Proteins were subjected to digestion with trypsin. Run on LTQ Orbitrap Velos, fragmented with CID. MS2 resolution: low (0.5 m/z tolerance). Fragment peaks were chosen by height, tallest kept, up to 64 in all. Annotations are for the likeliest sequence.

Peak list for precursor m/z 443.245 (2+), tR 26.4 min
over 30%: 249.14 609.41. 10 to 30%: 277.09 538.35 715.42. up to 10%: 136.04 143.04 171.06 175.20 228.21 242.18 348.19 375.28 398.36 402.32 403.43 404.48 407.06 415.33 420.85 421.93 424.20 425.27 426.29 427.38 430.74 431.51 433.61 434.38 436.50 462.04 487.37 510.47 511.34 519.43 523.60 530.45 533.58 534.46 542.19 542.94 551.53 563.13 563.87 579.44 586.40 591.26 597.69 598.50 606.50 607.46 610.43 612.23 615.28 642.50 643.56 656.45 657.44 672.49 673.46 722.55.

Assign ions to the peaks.
y3 +TVR (375.28), y4 +Y (538.35), y5 +A (609.41), b2 +YI (277.09), b3 +A (348.19), b4 +Y (511.34), a2 (249.14), prec-18^2 (434.38), y5 13C (610.43)

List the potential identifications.
YIAYTVR
Probability: 99%

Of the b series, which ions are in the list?
b2, b3 and b4.

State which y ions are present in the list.
y3, y4 and y5.

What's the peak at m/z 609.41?
m/z 609.41 is due to y5, that is, the last 5 residues (AYTVR), charge 1+.